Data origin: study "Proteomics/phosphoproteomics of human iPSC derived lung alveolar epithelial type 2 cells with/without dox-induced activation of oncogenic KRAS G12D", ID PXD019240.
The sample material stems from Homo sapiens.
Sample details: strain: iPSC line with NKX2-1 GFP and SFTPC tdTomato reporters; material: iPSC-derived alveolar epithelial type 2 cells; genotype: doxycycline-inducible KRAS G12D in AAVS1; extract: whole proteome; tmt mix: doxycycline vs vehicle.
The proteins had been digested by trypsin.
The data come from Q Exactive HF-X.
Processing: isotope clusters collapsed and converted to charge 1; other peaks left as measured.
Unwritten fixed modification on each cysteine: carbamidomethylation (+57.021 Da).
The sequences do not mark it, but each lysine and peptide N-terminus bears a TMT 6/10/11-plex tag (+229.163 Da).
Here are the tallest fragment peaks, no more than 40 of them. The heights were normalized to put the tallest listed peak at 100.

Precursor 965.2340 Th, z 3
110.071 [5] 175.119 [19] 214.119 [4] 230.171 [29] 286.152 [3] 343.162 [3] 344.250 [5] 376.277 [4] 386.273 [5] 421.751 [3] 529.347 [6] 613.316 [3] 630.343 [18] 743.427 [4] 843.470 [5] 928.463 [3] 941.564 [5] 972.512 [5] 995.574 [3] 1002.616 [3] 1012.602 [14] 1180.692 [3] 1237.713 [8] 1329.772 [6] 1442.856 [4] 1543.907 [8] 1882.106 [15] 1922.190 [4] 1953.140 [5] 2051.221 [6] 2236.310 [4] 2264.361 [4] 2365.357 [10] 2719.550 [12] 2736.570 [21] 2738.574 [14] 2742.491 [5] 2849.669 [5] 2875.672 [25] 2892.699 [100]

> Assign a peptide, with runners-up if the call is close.
REDLVVAPAGITLKEANEILQR
Certainty: 99%

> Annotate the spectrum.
{"175.119": "y1", "529.347": "y4", "843.470": "y7", "972.512": "y8", "1329.772": "y9", "1442.856": "y10", "1543.907": "y11", "1882.106": "y15", "1953.140": "y16", "2264.361": "y19", "386.273": "b1", "630.343": "b3", "743.427": "b4", "421.751": "b5++", "941.564": "b6", "1012.602": "b7", "1180.692": "b9", "1237.713": "b10", "1922.190": "b14", "2051.221": "b15", "2236.310": "b17", "2365.357": "b18", "286.152": "y2-NH3", "613.316": "b3-NH3", "995.574": "b7-NH3", "230.171": "whole tag"}

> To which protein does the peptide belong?
Inosine-5'-monophosphate dehydrogenase 2 (IMPDH2, P12268), residues 182 to 203.